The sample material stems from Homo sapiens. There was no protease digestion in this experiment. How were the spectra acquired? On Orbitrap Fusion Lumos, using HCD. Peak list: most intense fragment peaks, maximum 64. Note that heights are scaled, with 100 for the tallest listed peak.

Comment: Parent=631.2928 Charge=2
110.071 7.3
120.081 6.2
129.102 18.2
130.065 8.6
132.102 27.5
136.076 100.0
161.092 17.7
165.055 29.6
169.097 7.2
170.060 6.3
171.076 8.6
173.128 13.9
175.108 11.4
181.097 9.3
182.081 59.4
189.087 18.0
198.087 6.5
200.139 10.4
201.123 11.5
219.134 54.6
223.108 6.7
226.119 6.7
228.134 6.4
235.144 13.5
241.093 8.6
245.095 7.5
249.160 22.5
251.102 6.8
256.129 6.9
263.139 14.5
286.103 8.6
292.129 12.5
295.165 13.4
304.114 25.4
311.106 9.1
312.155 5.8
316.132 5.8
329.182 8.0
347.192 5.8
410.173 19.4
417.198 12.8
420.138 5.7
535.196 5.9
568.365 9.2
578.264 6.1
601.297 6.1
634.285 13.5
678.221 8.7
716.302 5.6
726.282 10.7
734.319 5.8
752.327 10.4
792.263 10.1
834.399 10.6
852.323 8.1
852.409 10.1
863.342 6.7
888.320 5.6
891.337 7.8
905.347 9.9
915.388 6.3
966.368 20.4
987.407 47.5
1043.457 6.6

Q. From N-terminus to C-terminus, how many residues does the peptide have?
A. It contains 11 residues.

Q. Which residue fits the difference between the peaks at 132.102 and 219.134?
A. The gap is 87.032, which matches serine (S), residue mass 87.032.

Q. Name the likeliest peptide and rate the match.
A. VYM[+15.9949]PASSYQSL
How sure: 0.99

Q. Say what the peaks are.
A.
mz,ion
132.102,y1
136.076,immonium Y
201.123,y2-18
219.134,y2
235.144,a2
256.129,internal PAS
263.139,b2
316.132,internal M[+15.9949]PA
329.182,y3-18
347.192,y3
410.173,b3
578.264,b5
601.297,b6-64
634.285,internal PASSYQ
734.319,b7-18
752.327,b7
834.399,y8-18
852.409,y8
915.388,b8
1043.457,b9

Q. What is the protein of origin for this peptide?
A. Hyccin 2 (HYCC2, Q8IXS8), residues 193 to 203.

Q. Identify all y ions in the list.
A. y1, y2, y3 and y8.

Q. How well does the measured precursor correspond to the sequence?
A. Calculated m/z 631.2921 implies an error of +1.1 ppm.